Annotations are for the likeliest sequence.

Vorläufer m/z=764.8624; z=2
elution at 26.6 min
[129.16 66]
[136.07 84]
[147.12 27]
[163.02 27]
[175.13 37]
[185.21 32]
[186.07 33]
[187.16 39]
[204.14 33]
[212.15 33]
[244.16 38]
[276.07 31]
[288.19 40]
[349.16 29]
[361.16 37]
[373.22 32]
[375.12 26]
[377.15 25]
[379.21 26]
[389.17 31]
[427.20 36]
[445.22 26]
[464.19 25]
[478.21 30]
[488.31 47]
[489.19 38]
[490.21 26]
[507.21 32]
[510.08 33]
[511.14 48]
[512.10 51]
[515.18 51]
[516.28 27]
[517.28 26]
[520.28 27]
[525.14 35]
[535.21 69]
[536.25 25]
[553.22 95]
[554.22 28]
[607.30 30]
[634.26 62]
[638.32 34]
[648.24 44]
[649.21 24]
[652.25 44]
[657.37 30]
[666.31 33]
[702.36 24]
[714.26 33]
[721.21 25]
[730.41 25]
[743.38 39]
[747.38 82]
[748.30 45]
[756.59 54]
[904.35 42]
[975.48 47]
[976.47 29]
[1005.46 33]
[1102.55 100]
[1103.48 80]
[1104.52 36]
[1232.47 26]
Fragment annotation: y1 = 175.13, b4 = 427.20, b5-NH3 = 507.21, y4 = 515.18, b7 = 714.26, y9 = 1005.46, y10 = 1102.55, y10 iso1 = 1103.48
Proposed peptide: TPNNPSCNADLINR
Assignment confidence: likely
Alternative assignments: none
Neutral mass: 1527.710 Da

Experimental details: The sample is from Homo sapiens. The study asks whether pregnancy-related proteins in cerebrospinal fluid are associated with preeclampsia. CSF collected at spinal anesthesia from preeclamptic women, normotensive pregnant women and non-pregnant women was compared by label-free proteomics. Conditions of this sample: material: cerebrospinal fluid; clinical group: non-pregnant. Cleavage enzyme: trypsin. MS2 spectra: HCD, acquired on Orbitrap Fusion Lumos. MS2 resolution: low (0.5 m/z tolerance).